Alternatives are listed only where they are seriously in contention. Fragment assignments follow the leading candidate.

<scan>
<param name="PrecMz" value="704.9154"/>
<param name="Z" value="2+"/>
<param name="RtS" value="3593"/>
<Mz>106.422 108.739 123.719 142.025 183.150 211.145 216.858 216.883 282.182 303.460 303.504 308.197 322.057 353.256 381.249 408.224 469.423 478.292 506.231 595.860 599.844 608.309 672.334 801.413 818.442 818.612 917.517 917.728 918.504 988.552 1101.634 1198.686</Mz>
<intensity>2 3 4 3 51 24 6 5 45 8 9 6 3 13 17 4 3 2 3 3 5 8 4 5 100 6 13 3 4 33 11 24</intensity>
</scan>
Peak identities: y3 +NFK 408.22, y5 +AE 608.31, y7 +PL 818.44, y8 +V 917.52, y9 +A 988.55, y10 +I 1101.63, y11 +P 1198.69, y11^2+ 599.84, b2 +PL 211.15, b3 +P 308.20, y7-17 801.41, a2 183.15, internal PIA 282.18, internal PIAV 381.25, internal PLAENF 672.33
Likeliest peptide: PLPIAVPLAENFK
Confidence: secure
Formula: C68H109N15O17
Calculated monoisotopic mass: 1407.8126 Da
Error: +2.6 ppm
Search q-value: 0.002
Protein match: ALG-2 interacting protein X (ALiX, Q9VB05)
Residues: 342-354
Order not fixed by the main ion series: P1-L2, P7-L8, A9-E10, N11-K13

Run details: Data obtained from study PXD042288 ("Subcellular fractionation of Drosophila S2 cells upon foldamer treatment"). Sample origin: Drosophila melanogaster. Sample conditions: material: cultured cells; medium: Schneider's Drosophila medium; time: 48 h. The proteins were cleaved with trypsin. Acquired on Q Exactive HF with HCD.